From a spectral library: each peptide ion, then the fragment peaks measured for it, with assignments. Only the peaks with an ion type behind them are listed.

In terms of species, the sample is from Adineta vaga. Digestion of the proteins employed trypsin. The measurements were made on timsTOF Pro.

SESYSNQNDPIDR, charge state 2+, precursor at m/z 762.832
(290.1477 15) <y(2)>
(304.1148 39) <b(3)>
(449.1660 18) <b(4)-H2O>
(500.2888 100) <y(4)>
(536.1987 14) <b(5)-H2O>
(554.2055 10) <b(5)>
(611.2814 13) <y(10)^2>
(611.7785 13) <y(10)^2 13C>
(615.3121 34) <y(5)>
(646.2841 35) <y(11)-NH3^2>
(654.7921 12) <y(11)^2>
(655.2961 16) <y(11)^2 13C>
(729.3518 58) <y(6)>
(753.8269 37) <precursor-H2O^2>
(754.3165 22) <precursor-NH3^2>
(779.2805 11) <b(7)-NH3>
(796.3079 16) <b(7)>
(840.3867 10) <y(7)-NH3>
(857.4108 48) <y(7)>
(954.4257 11) <y(8)-NH3>
(971.4533 56) <y(8)>
(1025.3788 15) <b(9)>
(1041.4629 10) <y(9)-NH3>
(1058.4882 62) <y(9)>
Conf.: almost certain, 99%

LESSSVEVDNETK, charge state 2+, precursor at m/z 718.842
(243.1335 7) <b(2)>
(244.0927 9) <internal NE>
(312.1527 7) <b(3)-H2O>
(330.1650 12) <b(3)>
(486.2214 14) <b(5)-H2O>
(491.2483 23) <y(4)>
(585.2872 24) <b(6)-H2O>
(597.7802 7) <y(11)^2>
(603.2944 8) <b(6)>
(606.2753 39) <y(5)>
(705.3400 48) <y(6)>
(710.3385 11) <precursor-NH3^2>
(710.8424 16) <precursor-NH3^2 13C>
(834.3852 100) <y(7)>
(933.4520 33) <y(8)>
(1020.4835 52) <y(9)>
(1107.5195 26) <y(10)>
(1194.5508 79) <y(11)>
Conf.: almost certain, 99%

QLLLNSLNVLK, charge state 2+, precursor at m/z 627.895
(214.1524 9) <a(2)>
(242.1513 11) <b(2)>
(260.1976 10) <y(2)>
(315.1639 11) <internal LNS>
(337.2226 12) <b(3)-H2O>
(338.2075 10) <b(3)-NH3>
(355.2349 19) <b(3)>
(359.2695 9) <y(3)>
(429.2106 18) <internal NSLN>
(451.2894 13) <b(4)-NH3>
(473.3062 23) <y(4)>
(586.3917 7) <y(5)>
(618.8917 44) <precursor-H2O^2>
(651.3823 9) <b(6)-H2O>
(673.4233 26) <y(6)>
(764.4610 9) <b(7)-H2O>
(770.4352 7) <y(7)-NH3>
(787.4689 100) <y(7)>
(878.5074 28) <b(8)-H2O>
(883.5247 13) <y(8)-NH3>
(900.5518 57) <y(8)>
(977.5775 10) <b(9)-H2O>
(1013.6346 71) <y(9)>
Conf.: almost certain, 99%

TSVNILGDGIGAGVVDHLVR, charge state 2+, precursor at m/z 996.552
(387.2745 15) <y(3)>
(402.1974 34) <b(4)>
(497.2701 9) <b(5)-H2O>
(515.2815 71) <b(5)>
(524.3295 28) <y(4)>
(610.3517 10) <b(6)-H2O>
(611.3433 10) <b(6)-NH3>
(628.3682 26) <b(6)>
(639.3561 23) <y(5)>
(685.3875 11) <b(7)>
(738.4255 14) <y(6)>
(800.4188 27) <b(8)>
(839.4248 9) <b(9)-H2O>
(852.9715 16) <y(17)^2>
(857.4340 26) <b(9)>
(894.5096 34) <y(8)>
(952.5038 9) <b(10)-H2O>
(965.5481 15) <y(9)>
(970.5258 16) <b(10)>
(988.0374 52) <precursor-NH3^2>
(1022.5743 100) <y(10)>
(1192.6785 25) <y(12)>
(1193.6812 26) <y(12) 13C>
(1364.7295 32) <y(14)>
(1477.8096 25) <y(15)>
Conf.: almost certain, 99%

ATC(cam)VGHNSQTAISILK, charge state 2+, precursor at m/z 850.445
(260.1980 29) <y(2)>
(315.1105 32) <b(3)-H2O>
(333.1232 19) <b(3)>
(373.2819 18) <y(3)>
(460.3140 79) <y(4)>
(528.7344 38) <b(10)^2>
(555.2469 40) <b(11)-H2O^2>
(564.2489 38) <b(11)^2>
(573.3972 24) <y(5)>
(606.3425 16) <y(11)^2>
(620.7940 32) <b(12)^2>
(626.2726 65) <b(6)>
(634.8542 33) <y(12)^2>
(644.4348 17) <y(6)>
(655.3033 76) <b(13)-H2O^2>
(664.3115 24) <b(13)^2>
(712.3445 19) <b(14)-NH3^2>
(740.3166 32) <b(7)>
(745.4819 32) <y(7)>
(764.4049 57) <y(14)^2>
(764.9020 60) <y(14)^2 13C>
(827.3533 16) <b(8)>
(841.4452 50) <precursor-H2O^2>
(841.9382 100) <precursor-NH3^2>
(955.4019 28) <b(9)>
(960.5740 28) <y(9)>
(1056.4509 18) <b(10)>
(1074.6184 48) <y(10)>
(1127.4923 30) <b(11)>
(1240.5778 31) <b(12)>
(1268.6932 32) <y(12)>
(1327.6086 27) <b(13)>
Conf.: almost certain, 99%